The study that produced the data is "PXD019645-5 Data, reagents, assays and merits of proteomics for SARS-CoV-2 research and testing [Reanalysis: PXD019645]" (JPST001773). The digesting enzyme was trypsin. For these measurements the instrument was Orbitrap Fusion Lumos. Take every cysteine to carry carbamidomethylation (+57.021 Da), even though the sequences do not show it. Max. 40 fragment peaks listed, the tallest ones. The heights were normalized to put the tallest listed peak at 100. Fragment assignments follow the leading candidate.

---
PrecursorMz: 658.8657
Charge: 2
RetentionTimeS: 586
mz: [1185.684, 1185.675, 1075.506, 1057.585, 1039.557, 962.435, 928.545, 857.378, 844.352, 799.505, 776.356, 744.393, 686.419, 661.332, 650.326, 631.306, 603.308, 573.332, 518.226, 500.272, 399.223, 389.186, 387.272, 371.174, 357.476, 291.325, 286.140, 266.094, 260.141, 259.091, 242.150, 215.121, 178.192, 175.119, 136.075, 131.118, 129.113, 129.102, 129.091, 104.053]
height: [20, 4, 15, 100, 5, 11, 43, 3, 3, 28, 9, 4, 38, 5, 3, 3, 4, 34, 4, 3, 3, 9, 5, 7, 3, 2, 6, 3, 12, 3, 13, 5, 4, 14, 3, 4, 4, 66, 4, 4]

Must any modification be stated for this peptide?
No reportable modification.

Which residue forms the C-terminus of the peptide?
It is arginine (R).

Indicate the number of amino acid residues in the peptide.
The peptide is 11 residues long.

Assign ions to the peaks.
175.119 y1 +R, 387.272 y3 +LV, 573.332 y5 +GE, 686.419 y6 +I, 799.505 y7 +L, 928.545 y8 +E, 1057.585 y9 +E, 1185.684 y10 +K, 260.141 b2 +MK, 389.186 b3 +E, 518.226 b4 +E, 631.306 b5 +L, 744.393 b6 +I, 371.174 b3-H2O, 259.091 EE internal, 399.223 GELV internal, 500.272 KEEL internal, 104.053 immonium M, 129.113 immonium R

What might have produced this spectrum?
{"MKEELIGELVR": "99%"}

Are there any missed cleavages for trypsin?
The sequence shows 1: after K2.